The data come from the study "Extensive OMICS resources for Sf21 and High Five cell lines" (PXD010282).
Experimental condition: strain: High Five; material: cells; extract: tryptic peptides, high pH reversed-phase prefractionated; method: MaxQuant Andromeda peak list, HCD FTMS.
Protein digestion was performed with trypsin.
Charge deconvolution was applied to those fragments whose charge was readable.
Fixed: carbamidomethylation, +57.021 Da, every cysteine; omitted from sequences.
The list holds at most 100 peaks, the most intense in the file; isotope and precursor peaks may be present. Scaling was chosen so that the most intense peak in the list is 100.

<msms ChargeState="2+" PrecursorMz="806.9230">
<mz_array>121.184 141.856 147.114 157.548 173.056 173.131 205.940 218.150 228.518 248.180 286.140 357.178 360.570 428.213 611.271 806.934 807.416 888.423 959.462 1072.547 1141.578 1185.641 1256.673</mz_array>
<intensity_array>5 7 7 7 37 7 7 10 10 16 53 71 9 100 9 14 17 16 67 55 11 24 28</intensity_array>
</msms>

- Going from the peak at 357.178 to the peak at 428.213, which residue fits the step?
  Observed difference: 71.035. Matching residue: alanine (A). Residue mass: 71.037.

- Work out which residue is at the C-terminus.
  K = lysine.

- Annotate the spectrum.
  147.114 → y1
218.150 → y2
888.423 → y8
959.462 → y9
1072.547 → y10
1185.641 → y11
1256.673 → y12
173.056 → b1
286.140 → b2
357.178 → b3
428.213 → b4

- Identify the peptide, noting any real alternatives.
  #1 (+43.01)-ELAALLAHTETAMAK 90%

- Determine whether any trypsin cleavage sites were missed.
  It has none.

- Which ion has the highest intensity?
  m/z 428.213 represents b4, namely the first 4 residues (ELAA), charge 1+.

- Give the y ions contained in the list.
  y1, y2, y8, y9, y10, y11 and y12.

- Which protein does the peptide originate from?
  phospholipase A2 (LOC113507792, A0A7E5X225, Trichoplusia ni), residues 800 to 814.